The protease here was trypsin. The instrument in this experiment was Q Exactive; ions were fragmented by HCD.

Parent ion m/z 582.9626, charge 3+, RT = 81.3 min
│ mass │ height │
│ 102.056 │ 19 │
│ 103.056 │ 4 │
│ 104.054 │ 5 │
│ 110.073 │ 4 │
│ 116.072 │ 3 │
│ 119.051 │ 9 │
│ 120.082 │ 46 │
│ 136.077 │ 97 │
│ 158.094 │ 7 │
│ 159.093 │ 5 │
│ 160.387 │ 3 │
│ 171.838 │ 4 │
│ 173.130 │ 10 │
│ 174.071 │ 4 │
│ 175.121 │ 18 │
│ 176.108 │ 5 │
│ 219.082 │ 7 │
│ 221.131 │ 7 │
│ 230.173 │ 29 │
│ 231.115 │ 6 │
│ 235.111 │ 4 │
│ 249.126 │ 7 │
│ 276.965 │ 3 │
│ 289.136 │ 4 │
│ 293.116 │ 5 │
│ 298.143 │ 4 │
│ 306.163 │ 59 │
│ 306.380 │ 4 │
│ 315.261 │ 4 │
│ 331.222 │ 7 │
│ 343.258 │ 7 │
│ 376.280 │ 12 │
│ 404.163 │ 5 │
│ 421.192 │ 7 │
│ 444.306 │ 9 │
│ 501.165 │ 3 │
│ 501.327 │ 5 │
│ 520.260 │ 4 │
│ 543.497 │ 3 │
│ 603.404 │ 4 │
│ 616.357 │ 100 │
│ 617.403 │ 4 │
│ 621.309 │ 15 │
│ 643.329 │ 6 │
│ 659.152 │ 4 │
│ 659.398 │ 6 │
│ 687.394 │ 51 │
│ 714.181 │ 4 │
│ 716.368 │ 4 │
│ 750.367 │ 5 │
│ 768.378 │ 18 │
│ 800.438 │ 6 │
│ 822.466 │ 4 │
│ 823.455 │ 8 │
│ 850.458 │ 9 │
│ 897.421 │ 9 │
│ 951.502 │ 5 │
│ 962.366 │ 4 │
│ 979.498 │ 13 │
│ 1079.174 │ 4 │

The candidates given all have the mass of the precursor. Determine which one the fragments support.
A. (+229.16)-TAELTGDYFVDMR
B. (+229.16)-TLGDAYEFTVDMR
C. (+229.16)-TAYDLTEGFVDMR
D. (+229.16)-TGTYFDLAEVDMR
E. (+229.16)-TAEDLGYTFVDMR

B. Matching the b and y ions to the spectrum gives 5 for A, 14 for B, 5 for C, 5 for D and 7 for E.

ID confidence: 99%
Fragment matches: imm E 102.056 | imm M 104.054 | imm F 120.082 | imm Y 136.077 | y1-NH3 158.094 | y1 175.121 | int FT-CO 221.131 | intact tag 230.173 | int FT-H2O 231.115 | int AY 235.111 | int FT 249.126 | y2-NH3 289.136 | int YE 293.116 | y2 306.163 | b1 331.222 | y3-NH3 404.163 | y3 421.192 | b2 444.306 | b3 501.327 | y4 520.260 | b4 616.357 | y5 621.309 | a5 659.398 | b5 687.394 | y6-H2O 750.367 | y6 768.378 | a6 822.466 | b6 850.458 | y7 897.421 | a7 951.502 | b7 979.498